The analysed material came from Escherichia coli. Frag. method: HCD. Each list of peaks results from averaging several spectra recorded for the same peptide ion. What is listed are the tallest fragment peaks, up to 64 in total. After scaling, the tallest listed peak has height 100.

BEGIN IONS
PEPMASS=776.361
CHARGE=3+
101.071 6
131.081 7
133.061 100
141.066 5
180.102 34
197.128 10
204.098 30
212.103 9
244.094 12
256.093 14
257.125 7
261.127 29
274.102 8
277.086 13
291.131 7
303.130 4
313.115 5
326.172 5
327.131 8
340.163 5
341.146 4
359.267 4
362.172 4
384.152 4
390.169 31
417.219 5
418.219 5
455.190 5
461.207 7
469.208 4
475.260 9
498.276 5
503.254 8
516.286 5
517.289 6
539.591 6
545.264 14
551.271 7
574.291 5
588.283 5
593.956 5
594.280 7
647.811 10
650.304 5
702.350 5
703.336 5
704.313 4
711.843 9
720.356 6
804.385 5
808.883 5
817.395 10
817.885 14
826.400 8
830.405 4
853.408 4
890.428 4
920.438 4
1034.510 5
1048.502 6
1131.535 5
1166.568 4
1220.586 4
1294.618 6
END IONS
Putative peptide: LM[+15.9949]EIAQQQHAQQQTAGADASAN
Match confidence: high, 99%
Formula: C93H151N31O37S; Order taken from the database: L1-M2, Q8-A10, Q13-T14, A15-G16, A17-A19
Explained peaks: [(133.06, "y1"), (204.10, "y2"), (291.13, "y3"), (261.13, "b2"), (390.17, "b3"), (503.25, "b4"), (574.29, "b5"), (702.35, "b6"), (830.41, "b7"), (1166.57, "b10"), (1294.62, "b11"), (647.81, "b11++"), (711.84, "b12++"), (826.40, "b14++"), (890.43, "b16++"), (274.10, "y3-NH3"), (197.13, "b2-CH4SO"), (326.17, "b3-CH4SO"), (703.34, "b12-NH3++"), (817.40, "b14-H2O++"), (817.89, "b14-NH3++"), (853.41, "b15-NH3++"), (475.26, "a4"), (244.09, "GAD internal"), (257.13, "QQ internal"), (277.09, "M[+15.9949]E internal"), (461.21, "M[+15.9949]EIA internal"), (101.07, "imm(Q)")]